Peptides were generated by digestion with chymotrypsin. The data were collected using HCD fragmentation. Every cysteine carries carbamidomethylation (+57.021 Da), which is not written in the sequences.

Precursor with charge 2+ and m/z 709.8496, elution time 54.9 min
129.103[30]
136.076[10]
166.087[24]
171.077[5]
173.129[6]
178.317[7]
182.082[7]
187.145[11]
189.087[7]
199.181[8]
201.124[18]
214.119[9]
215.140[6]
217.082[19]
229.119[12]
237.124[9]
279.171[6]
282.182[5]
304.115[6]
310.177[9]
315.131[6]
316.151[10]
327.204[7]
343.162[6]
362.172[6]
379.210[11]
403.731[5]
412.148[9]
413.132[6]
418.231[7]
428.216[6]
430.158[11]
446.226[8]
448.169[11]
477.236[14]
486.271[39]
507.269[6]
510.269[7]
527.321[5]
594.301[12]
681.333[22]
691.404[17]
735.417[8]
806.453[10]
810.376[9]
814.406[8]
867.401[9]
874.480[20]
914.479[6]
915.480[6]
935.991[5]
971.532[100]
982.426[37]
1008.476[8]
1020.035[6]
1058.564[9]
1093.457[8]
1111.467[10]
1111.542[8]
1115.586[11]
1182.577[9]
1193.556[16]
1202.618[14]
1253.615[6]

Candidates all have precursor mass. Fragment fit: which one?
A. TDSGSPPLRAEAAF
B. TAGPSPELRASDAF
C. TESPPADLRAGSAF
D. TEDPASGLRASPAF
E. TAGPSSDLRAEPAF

The answer is A.

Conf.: near certain
Fragment matches: 166.087 y(1); 189.087 a(2); 217.082 b(2); 237.124 y(2); 304.115 b(3); 343.162 AEAA internal; 430.158 b(5)-18; 448.169 b(5); 486.271 y(9)^2; 874.480 y(8); 971.532 y(9); 1058.564 y(10); 1111.542 b(11); 1115.586 y(11); 1182.577 b(12); 1202.618 y(12); 1253.615 b(13)